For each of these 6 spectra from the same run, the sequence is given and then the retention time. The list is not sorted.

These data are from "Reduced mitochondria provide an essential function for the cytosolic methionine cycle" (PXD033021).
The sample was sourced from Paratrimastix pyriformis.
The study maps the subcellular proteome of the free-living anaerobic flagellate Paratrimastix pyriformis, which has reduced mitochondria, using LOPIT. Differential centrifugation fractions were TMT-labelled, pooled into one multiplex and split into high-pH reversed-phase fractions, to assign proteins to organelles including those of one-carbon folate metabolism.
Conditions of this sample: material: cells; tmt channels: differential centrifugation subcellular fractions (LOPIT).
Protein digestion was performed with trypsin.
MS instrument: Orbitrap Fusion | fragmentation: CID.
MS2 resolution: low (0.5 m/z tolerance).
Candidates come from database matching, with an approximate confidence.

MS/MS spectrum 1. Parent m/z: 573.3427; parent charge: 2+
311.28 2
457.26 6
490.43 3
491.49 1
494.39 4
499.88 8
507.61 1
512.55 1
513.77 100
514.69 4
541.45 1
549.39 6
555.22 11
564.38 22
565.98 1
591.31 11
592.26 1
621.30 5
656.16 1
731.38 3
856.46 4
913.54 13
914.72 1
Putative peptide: (tmt)-FLTPPAGIT
Confidence: 0.99
Matched peaks: b2 490.43; b2 isotope 491.49; y6 555.22; precursor-H2O^2 564.38; b3 591.31; b3 isotope 592.26; b6 856.46; b7 913.54; b7 isotope 914.72
Retention time: 131.1 min

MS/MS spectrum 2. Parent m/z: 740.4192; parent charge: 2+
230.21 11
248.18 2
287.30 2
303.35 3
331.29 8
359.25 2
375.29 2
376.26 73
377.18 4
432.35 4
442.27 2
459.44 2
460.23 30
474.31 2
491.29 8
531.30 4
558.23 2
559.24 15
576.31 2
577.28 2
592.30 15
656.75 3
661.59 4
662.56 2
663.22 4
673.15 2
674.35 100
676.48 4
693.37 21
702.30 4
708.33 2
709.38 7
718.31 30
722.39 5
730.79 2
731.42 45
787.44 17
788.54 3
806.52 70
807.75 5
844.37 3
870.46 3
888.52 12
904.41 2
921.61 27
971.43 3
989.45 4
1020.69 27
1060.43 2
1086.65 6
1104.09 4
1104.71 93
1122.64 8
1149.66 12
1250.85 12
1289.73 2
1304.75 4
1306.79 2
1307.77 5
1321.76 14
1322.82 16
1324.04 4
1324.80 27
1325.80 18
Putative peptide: (tmt)-TEVDLTTDK(tmt)
Confidence: 0.99
Matched peaks: a1 303.35; b1 331.29; y1-NH3 359.25; y1 376.26; y1 isotope 377.18; a2 432.35; b2-H2O 442.27; b2 460.23; y2-NH3 474.31; y2 491.29; a3 531.30; b3 559.24; y3 592.30; b4 674.35; y4 693.37; precursor-H2O^2 731.42; b5 787.44; y5 806.52; b6-H2O 870.46; b6 888.52; y6-NH3 904.41; y6 921.61; b7-H2O 971.43; b7 989.45; y7 1020.69; b8-H2O 1086.65; b8 1104.71; y8 1149.66
Retention time: 77.3 min

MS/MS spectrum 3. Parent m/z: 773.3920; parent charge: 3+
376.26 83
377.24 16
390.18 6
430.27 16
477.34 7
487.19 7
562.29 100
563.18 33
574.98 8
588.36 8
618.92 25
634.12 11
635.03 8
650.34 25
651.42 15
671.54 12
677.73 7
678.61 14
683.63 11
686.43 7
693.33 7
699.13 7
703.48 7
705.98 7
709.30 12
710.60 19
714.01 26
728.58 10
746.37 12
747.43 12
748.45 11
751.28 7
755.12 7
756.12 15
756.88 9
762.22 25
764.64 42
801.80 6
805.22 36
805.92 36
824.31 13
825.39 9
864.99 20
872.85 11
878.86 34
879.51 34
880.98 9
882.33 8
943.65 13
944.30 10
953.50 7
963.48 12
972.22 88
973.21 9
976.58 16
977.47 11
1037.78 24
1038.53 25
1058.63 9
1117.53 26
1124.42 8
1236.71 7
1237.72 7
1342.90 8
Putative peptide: (tmt)-SWM(ox)PTQFLEEDFWK(tmt)
Confidence: 0.98
Matched peaks: y1 376.26; y1 isotope 377.24; y5^2 477.34; y2 or b7^2 562.29; b8^2 618.92; b3 650.34; b9^2 683.63; y3 709.30; b4 747.43; b11^2 805.22; y4 824.31; b12^2 878.86; y5 953.50; b13^2 972.22; b6 976.58; b6 isotope 977.47; b8 1236.71; y8 1342.90
Retention time: 152.2 min

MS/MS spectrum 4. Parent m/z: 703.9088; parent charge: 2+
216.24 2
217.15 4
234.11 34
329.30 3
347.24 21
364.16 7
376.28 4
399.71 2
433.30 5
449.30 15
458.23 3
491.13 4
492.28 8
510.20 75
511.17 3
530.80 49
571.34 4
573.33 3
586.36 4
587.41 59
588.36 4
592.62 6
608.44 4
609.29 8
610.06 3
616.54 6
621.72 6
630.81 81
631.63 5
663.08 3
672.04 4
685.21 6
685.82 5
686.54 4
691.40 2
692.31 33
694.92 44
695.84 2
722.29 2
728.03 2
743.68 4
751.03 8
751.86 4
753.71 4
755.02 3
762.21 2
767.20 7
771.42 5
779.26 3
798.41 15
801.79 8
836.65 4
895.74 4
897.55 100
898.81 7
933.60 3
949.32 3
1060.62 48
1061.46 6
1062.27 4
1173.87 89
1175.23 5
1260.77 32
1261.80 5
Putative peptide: (tmt)-DILNLVYLSQ
Confidence: 0.99
Matched peaks: y2-NH3 217.15; y2 234.11; y3 347.24; b2 458.23; y4-H2O 492.28; y4 510.20; y4 isotope 511.17; b3 571.34; y5 609.29; precursor-H2O^2 694.92; b5 798.41; b6 897.55; b7 1060.62; b7 isotope 1061.46; b8 1173.87; b9 1260.77; b9 isotope 1261.80
Retention time: 166.4 min

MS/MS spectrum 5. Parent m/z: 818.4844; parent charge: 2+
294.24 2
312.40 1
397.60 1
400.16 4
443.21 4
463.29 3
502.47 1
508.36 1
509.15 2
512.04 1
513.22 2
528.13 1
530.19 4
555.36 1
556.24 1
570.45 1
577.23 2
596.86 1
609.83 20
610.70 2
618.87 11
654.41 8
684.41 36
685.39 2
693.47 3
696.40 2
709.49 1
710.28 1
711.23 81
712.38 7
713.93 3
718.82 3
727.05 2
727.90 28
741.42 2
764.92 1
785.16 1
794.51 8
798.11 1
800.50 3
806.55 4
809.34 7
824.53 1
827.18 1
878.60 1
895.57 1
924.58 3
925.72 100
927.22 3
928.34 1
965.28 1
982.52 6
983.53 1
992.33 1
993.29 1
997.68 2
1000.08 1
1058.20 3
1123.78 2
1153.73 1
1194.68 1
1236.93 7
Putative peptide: (tmt)-VLLVSAIPTLMSY
Confidence: 0.99
Matched peaks: y3 400.16; y4 513.22; b4 654.41; y6-H2O 693.47; y6 711.23; y6 isotope 712.38; b6-H2O 794.51; y7-H2O 806.55; b7 925.72; y9 982.52; y9 isotope 983.53; b9 1123.78; b10 1236.93
Retention time: 188.1 min

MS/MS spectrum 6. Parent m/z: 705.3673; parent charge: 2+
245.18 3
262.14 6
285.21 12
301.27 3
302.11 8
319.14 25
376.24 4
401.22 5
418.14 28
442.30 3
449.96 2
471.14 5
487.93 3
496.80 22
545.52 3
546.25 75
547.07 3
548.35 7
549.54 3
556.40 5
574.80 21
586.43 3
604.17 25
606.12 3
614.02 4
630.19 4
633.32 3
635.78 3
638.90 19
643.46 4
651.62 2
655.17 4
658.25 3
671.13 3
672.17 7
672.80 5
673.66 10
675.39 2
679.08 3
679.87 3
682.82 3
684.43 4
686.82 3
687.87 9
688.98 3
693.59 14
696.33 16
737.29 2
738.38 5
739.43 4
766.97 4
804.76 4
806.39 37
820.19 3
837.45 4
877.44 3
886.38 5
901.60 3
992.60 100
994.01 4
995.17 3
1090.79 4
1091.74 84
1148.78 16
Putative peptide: (tmt)-VLNSYWVGQD
Confidence: 0.99
Matched peaks: y2-NH3 245.18; y2 262.14; y3-NH3 302.11; y3 319.14; y4-NH3 401.22; y4 418.14; b2 442.30; b3 556.40; y5-H2O 586.43; y5 604.17; b4 643.46; precursor-H2O^2 696.33; b5 806.39; y7-NH3 837.45; b6 992.60; b7 1091.74; b8 1148.78
Retention time: 128.8 min